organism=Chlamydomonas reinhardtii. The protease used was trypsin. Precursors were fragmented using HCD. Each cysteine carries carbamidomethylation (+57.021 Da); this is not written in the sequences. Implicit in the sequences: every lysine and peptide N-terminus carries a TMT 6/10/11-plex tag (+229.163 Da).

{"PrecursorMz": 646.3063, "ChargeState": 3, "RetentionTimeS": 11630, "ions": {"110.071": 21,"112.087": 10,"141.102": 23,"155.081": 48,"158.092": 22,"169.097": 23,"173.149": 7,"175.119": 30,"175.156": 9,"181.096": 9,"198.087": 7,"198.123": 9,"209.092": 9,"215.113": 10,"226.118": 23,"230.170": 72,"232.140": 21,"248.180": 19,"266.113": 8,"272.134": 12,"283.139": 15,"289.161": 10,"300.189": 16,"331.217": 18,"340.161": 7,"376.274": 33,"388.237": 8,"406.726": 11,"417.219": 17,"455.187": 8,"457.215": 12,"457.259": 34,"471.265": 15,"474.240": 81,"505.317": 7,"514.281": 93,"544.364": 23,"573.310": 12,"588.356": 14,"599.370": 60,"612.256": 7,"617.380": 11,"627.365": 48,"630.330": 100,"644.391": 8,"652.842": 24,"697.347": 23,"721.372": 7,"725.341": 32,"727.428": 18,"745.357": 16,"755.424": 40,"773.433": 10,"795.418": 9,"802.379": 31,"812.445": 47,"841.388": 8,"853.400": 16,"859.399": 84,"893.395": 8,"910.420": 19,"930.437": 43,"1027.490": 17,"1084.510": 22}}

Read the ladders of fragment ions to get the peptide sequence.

Precursor m/z 646.3063 at 3+ works out to 1935.897 Da neutral mass.

The y-ion series, read from the C-terminus, with a start of 19.018 (water plus a proton):
y1 175.119: +156.101 = R
y2 232.140: +57.021 = G
y3 289.161: +57.021 = G
y? 417.219: +128.058 = a gap that fits Q, or A + G (order open)
y? 474.240: +57.021 = G
y? 573.310: +99.070 = V
y? 630.330: +57.020 = G
y? 745.357: +115.027 = D
y? 802.379: +57.022 = G
y? 859.399: +57.020 = G
y? 930.437: +71.038 = A
y? 1027.490: +97.053 = P
y? 1084.510: +57.020 = G
The last y ion falls 852.39 short of MH+, which corresponds to an unassigned stretch

The b ions, taken from the N-terminus, build up from a proton (1.007):
b1 331.217: +330.210 = T with the terminal +229.16
b2 388.237: +57.020 = G
b? 612.256: +224.019 = an unassigned stretch
b? 725.341: +113.085 = L/I
b? 853.400: +128.059 = Q
b? 910.420: +57.020 = G

Putting the steps together: TG<gap 224.019>LQGPAGGDGVG<gap 128.058>GGR. This is not a full sequence. L = Leu or Ile.

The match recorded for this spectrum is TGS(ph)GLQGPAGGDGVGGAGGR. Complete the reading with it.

S(ph)G accounts for the 224.019 gap (calc. 224.020).
GA accounts for the 128.058 gap (calc. 128.059).
Its calculated mass is 1935.900 Da, and the precursor gives 1935.897.

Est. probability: 0.99
Fragment matches:
ion	m/z
y1 +R	175.119
y2 +G	232.140
y3 +G	289.161
y5 +GA	417.219
y6 +G	474.240
y7 +V	573.310
y8 +G	630.330
y9 +D	745.357
y10 +G	802.379
y11 +G	859.399
y12 +A	930.437
y13 +P	1027.490
y14 +G	1084.510
b1 +T	331.217
b2 +G	388.237
b4 +S(ph)G	612.256
b5 +L	725.341
b6 +Q	853.400
b7 +G	910.420
y1-NH3	158.092
y2-NH3	215.113
y3-NH3	272.134
y6-NH3	457.215
y11-H2O	841.388
b3-H3PO4	457.259
b4-H3PO4	514.281
b5-H3PO4	627.365
b6-H3PO4	755.424
b7-H3PO4	812.445
b7-NH3	893.395
a5	697.347
internal PA-CO	141.102
internal GP	155.081
internal PA	169.097
internal GPA	226.118
internal QGP	283.139
internal PAGGDG	455.187
Imm-R-NH3	112.087
tag ion	230.170